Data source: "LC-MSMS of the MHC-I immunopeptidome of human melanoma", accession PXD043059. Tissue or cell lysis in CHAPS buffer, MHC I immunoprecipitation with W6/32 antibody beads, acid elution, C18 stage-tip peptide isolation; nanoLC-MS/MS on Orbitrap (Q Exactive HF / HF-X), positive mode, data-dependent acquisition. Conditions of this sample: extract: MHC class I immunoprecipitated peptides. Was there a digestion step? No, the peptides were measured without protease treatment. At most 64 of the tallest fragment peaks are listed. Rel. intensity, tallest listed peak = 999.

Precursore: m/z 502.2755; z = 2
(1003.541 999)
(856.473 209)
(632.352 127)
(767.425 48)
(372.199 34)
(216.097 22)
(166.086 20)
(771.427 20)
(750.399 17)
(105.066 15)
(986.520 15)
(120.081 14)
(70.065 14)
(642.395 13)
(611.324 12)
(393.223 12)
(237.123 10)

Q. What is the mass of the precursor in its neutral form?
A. 1002.536 Da, from (m/z − 1.00728) × 2.

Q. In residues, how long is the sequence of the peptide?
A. 9 residues in total.

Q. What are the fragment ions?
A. y1 +F = 166.086; y2 +A = 237.123; y3 +R = 393.223; y6 +PAA = 632.352; b2 +SQ = 216.097; b3 +R = 372.199; b6 +PAA = 611.324; b7 +R = 767.425; y7-NH3 = 771.427; b7-NH3 = 750.399; p = 1003.541; imm(P) = 70.065; imm(F) = 120.081

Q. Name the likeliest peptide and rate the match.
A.
1. SQRPAARAF 99%